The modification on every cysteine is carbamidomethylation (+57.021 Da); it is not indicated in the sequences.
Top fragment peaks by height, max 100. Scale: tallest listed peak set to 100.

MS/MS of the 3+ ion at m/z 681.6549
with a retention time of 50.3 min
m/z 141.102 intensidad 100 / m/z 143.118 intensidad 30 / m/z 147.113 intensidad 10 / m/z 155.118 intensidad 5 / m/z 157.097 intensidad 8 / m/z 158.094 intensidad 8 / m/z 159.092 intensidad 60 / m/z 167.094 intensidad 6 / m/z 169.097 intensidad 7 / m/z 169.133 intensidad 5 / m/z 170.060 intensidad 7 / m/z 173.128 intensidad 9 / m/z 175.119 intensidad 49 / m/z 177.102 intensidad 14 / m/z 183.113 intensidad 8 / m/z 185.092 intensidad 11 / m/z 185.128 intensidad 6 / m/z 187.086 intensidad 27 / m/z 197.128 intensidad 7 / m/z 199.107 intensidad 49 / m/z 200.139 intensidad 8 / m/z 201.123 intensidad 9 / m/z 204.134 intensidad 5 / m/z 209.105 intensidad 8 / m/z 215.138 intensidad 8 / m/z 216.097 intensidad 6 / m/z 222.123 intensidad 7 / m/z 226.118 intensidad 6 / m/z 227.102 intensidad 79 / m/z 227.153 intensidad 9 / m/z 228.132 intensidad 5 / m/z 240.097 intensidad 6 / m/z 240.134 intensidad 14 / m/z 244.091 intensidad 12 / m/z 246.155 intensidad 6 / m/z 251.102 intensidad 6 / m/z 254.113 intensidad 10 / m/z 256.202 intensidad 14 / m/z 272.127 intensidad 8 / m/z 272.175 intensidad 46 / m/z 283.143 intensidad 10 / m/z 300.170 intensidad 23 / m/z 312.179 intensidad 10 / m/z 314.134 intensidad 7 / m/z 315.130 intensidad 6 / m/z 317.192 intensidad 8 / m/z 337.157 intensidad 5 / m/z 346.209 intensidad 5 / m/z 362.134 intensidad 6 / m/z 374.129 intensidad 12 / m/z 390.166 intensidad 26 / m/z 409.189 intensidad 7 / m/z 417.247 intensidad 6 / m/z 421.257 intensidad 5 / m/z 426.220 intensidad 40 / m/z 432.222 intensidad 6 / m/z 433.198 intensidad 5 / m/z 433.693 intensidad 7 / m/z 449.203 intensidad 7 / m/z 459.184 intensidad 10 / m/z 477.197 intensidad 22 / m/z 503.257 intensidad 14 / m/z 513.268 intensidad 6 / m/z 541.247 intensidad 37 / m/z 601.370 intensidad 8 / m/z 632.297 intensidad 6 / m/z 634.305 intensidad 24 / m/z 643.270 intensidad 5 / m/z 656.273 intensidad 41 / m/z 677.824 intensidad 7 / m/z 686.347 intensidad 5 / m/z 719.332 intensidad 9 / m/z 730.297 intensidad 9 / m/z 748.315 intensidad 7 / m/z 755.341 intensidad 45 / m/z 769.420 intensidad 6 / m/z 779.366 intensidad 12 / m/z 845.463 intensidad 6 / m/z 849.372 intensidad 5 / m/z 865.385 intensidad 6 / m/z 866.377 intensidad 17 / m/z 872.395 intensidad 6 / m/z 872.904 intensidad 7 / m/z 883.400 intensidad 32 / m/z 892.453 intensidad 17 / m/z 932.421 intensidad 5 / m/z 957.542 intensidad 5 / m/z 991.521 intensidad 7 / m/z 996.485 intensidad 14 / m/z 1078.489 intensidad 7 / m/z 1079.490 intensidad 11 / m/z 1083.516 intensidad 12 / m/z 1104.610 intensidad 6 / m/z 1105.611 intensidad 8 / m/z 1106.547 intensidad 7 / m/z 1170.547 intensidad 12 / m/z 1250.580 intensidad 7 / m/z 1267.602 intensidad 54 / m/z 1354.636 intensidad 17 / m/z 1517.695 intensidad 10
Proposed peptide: IWPEYSPSSLQVDDNHR
Confidence: very strong, 98%
Molecular formula: C90H131N25O30
Theoretical neutral mass: 2041.9494 Da
Precursor error: -3.2 ppm
Matched intensity: 59%
Bond coverage: 14 of 16
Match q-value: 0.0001
From protein: PanD regulatory factor (panZ, P37613)
Organism: Escherichia coli
Order not shown by the fragments: I1-W2, P3-E4
Annotation: 175.119 (y1) | 312.179 (y2) | 426.220 (y3) | 541.247 (y4) | 656.273 (y5) | 755.341 (y6) | 883.400 (y7) | 996.485 (y8) | 1083.516 (y9) | 1170.547 (y10) | 1267.602 (y11) | 634.305 (y11 2+) | 1354.636 (y12) | 677.824 (y12 2+) | 1517.695 (y13) | 872.395 (y15 2+) | 300.170 (b2) | 158.094 (y1-NH3) | 409.189 (y3-NH3) | 865.385 (y7-H2O) | 866.377 (y7-NH3) | 433.198 (y7-H2O 2+) | 433.693 (y7-NH3 2+) | 1250.580 (y11-NH3) | 272.175 (a2) | 157.097 (int SP-CO) | 173.128 (int SL-CO) | 183.113 (int SL-H2O) | 185.092 (int SP) | 199.107 (int PE-CO) | 200.139 (int QV-CO) | 201.123 (int SL) | 227.102 (int PE) | 228.132 (int QV) | 251.102 (int YS) | 390.166 (int PEY) | 477.197 (int PEYS) | 513.268 (int PSSLQ) | 159.092 (imm W) | 872.904 (y15 2+ 13C)

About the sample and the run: Species: Escherichia coli. Cleavage enzyme: trypsin. The instrument in this experiment was Q Exactive; ions were fragmented by HCD.